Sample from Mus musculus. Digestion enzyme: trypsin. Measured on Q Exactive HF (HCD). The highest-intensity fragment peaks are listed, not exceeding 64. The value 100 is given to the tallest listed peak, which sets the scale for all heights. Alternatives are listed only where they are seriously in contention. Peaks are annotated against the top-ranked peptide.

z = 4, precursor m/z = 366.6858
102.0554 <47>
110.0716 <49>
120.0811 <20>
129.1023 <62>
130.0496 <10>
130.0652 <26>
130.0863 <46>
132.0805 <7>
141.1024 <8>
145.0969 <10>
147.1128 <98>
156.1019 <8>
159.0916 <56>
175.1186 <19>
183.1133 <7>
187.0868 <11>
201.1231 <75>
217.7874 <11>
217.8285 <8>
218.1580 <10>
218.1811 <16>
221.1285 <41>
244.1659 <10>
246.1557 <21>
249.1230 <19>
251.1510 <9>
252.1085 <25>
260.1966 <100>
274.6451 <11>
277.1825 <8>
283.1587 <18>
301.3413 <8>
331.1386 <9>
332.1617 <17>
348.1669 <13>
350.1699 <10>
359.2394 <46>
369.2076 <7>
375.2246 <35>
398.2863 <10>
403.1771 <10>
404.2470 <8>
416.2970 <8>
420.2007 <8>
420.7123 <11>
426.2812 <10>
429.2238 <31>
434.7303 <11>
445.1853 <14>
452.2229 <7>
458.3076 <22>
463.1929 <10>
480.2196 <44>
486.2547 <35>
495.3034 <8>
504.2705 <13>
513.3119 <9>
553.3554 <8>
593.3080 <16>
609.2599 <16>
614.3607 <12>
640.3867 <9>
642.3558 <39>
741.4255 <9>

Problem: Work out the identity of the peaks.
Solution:
147.1128,y1
416.2970,y3
553.3554,y4
277.1825,y4^2+
640.3867,y5
429.2238,y7^2+
249.1230,b2
350.1699,b3
129.1023,y1-H2O
130.0863,y1-NH3
398.2863,y3-H2O
369.2076,y6-NH3^2+
420.7123,y7-NH3^2+
332.1617,b3-H2O
221.1285,a2
452.2229,internal NSHL
110.0716,immonium H
120.0811,immonium F
159.0916,immonium W

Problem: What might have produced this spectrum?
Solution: TFTAWCNSHLRK
Certainty: 99%
Looks chimeric with: VRGISEVLAR [z=3] - y1 175.1186, y2 246.1557, y3 359.2394, b4 426.2812, y4 458.3076, b5 513.3119, b6 642.3558, b7 741.4255